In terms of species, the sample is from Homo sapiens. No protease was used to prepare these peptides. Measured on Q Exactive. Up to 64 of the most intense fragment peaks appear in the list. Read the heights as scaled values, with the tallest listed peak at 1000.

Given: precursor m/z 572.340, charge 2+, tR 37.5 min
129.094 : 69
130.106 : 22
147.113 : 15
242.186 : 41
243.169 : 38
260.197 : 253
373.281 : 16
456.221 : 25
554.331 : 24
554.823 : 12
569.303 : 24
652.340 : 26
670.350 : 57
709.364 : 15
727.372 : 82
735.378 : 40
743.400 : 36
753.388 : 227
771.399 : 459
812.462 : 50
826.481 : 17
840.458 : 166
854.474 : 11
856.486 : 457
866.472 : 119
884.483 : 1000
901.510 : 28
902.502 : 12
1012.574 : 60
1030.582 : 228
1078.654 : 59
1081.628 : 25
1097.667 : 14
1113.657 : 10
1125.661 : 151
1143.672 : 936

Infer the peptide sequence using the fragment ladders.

The precursor m/z of 572.340 at charge 2+ translates to a neutral mass of 1142.665 Da.

Reading from the N-terminal end, the b series starts at a proton (1.007):
b(n) 456.221: +455.214 = an unresolved gap
b(n) 569.303: +113.082 = L/I
b(n) 670.350: +101.047 = T
b(n) 771.399: +101.049 = T
b(n) 884.483: +113.084 = L/I
b(n) 1012.574: +128.091 = K
Difference between MH+ less water and the last b ion: 113.09 = L/I

Putting the steps together: [455.214]LTTLKL. This is not a full sequence. Mass does not tell L from I, so L stands for either.

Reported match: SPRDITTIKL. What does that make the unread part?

455.214 Da is SPRD, whose residues add up to 455.213.
Peptide mass: 1142.666 Da (calculated).

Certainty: firm, 99%
Marked peaks:
884.483  b8
1143.672  parent
771.399  b7
856.486  a8
260.197  y2
753.388  b7-H2O
866.472  b8-H2O
1012.574  b9
670.350  b6
242.186  y2-H2O
243.169  y2-NH3
743.400  a7
652.340  b6-H2O
456.221  b4
569.303  b5
373.281  y3